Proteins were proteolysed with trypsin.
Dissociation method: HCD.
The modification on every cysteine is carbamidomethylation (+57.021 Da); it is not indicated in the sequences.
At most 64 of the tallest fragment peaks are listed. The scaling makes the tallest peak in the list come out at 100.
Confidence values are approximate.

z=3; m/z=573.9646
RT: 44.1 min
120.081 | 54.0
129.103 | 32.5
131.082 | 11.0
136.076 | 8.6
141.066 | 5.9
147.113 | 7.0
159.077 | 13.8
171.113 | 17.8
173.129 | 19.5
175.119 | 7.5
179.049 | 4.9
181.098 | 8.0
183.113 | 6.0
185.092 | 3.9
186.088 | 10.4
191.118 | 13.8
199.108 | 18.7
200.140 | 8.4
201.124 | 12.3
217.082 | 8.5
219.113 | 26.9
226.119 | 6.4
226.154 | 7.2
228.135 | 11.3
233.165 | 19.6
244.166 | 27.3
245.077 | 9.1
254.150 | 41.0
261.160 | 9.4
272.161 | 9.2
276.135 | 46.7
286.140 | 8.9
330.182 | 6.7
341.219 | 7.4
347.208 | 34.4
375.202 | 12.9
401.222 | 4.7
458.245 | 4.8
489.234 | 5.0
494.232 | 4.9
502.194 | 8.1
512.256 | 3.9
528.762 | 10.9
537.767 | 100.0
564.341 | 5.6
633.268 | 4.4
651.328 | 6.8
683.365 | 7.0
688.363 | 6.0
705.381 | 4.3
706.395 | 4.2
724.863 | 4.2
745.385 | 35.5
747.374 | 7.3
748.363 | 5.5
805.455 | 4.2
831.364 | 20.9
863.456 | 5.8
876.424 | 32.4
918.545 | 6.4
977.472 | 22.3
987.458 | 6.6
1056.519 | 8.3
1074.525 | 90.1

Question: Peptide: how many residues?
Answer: 17 residues long.

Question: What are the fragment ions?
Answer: 120.081 (imm F); 129.103 (y1-H2O); 131.082 (a2); 141.066 (b2-H2O); 147.113 (y1); 159.077 (b2); 171.113 (internal PT-CO); 173.129 (internal SL-CO); 181.098 (internal PT-H2O); 183.113 (internal SL-H2O); 191.118 (internal FA-CO); 199.108 (internal PT); 201.124 (internal SL); 219.113 (internal FA); 226.154 (y2-H2O); 228.135 (internal AGV); 233.165 (internal LF-CO); 244.166 (y2); 254.150 (b3-H2O); 261.160 (internal LF); 272.161 (b3); 276.135 (internal FAG); 375.202 (internal FAGV); 401.222 (b4-H2O); 502.194 (internal PTMGD); 528.762 (y10-H2O²⁺); 537.767 (y10²⁺); 651.328 (y13²⁺); 688.363 (y6); 724.863 (y14²⁺); 745.385 (y7); 876.424 (y8); 977.472 (y9); 1056.519 (y10-H2O); 1074.525 (y10)

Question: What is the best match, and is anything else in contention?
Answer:
  ASLFAGVPTMGDSNKPK (0.99)

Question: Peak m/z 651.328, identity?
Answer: m/z 651.328 is assigned as y13²⁺, that is, the last 13 residues (AGVPTMGDSNKPK), charge 2+.